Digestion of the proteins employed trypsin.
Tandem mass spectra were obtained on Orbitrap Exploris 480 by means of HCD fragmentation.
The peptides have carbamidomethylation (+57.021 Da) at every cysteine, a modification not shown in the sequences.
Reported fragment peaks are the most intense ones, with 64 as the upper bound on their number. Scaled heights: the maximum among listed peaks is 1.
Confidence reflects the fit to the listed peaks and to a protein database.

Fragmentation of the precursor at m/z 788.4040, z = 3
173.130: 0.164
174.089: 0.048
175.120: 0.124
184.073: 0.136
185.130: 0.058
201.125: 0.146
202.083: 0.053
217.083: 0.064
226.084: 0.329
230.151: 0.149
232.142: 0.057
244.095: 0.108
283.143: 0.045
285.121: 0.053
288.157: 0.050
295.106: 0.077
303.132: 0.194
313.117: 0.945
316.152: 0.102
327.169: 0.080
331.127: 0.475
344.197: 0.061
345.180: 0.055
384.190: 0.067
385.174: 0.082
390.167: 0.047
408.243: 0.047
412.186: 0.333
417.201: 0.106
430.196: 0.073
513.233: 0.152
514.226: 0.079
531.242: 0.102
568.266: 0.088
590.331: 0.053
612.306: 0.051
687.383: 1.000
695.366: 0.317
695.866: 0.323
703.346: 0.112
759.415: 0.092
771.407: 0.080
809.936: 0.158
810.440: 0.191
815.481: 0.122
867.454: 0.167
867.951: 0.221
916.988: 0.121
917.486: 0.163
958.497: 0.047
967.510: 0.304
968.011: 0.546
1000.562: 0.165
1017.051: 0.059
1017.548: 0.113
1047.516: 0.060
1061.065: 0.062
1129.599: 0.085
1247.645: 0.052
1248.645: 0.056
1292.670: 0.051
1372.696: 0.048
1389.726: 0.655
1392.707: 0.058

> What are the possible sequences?
[Acetyl]-SNSVTVDTKPYEGQKPGTSGLR, probability 0.99

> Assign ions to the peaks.
y7 at 687.38, b3-H2O at 313.12, y13 at 1389.73, y18++ isotope at 968.01, b3 at 331.13, b4-H2O at 412.19, b2-H2O at 226.08, y13++ isotope at 695.87, y13++ at 695.37, y18++ at 967.51, y16++ isotope at 867.95, a3 at 303.13, y15++ isotope at 810.44, y16++ at 867.45, y10 at 1000.56, int VT-CO at 173.13, y17++ isotope at 917.49, y15++ at 809.94, b5-H2O at 513.23, int TK at 230.15, int VT at 201.13, int NS-H2O at 184.07, y1 at 175.12, y8 at 815.48, y17++ at 916.99, y19++ isotope at 1017.55, int PYEGQK at 703.35, b2 at 244.10, int TVDT at 417.20, int TVD at 316.15, b5 at 531.24, y14++ at 759.42, y11 at 1129.60, int DTK-H2O at 327.17, b4 at 430.20, int DT at 217.08, y7++ at 344.20, y19++ at 1017.05, int DTK at 345.18, int NS at 202.08, y6 at 590.33, b6-H2O at 612.31, y12 at 1292.67, int SVT at 288.16, y13-NH3 at 1372.70, int NS-CO at 174.09, y8++ at 408.24, y18-H2O++ at 958.50, int PYE at 390.17

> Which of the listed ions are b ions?
b2, b3, b4 and b5.

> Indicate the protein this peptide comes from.
phosphoglucomutase (alpha-D-glucose-1,6-bisphosphate-dependent) (A0A8R2ANZ7), residues 2 to 23.

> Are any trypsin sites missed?
No site was missed.

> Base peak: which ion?
The ion y7 gives the peak at m/z 687.383; it corresponds to the last 7 residues (PGTSGLR), charge 1+.